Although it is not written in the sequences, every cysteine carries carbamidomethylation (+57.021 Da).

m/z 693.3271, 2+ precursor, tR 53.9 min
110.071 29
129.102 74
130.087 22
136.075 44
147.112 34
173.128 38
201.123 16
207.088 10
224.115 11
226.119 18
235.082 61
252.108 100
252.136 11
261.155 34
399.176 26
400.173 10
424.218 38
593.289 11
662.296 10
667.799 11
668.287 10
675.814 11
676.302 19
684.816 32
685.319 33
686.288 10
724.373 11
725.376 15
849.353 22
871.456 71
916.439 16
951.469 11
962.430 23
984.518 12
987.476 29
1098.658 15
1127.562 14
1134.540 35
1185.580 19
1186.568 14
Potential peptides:
- NHFASEYIYNK (almost certain)
Modifications: none
Molecular formula: C64H88N16O19
Error: -1.1 ppm
Intensity explained: 65%
Cleavages seen: 8 of 10
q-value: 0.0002
Residues whose order the peaks leave open: N1-H2, S5-E6
Peak assignments:
  147.112 y1
  261.155 y2
  424.218 y3
  916.439 y7
  987.476 y8
  1134.540 y9
  252.108 b2
  399.176 b3
  686.288 b6
  849.353 b7
  962.430 b8
  129.102 y1-H2O
  130.087 y1-NH3
  235.082 b2-NH3
  224.115 a2
  684.816 parent-NH3²⁺
  110.071 imm. H
  136.075 imm. Y
  685.319 parent-NH3²⁺ iso1

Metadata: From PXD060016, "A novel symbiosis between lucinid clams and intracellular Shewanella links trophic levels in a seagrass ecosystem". Experimental condition: organism: Loripes orbiculatus with symbionts (Candidatus Thiodiazotropha taylori, Shewanella sp.); material: gill tissue; setting: intertidal seagrass sediment. Peptides were generated by digestion with trypsin. Instrument used: Q Exactive HF. Fragmentation used: HCD.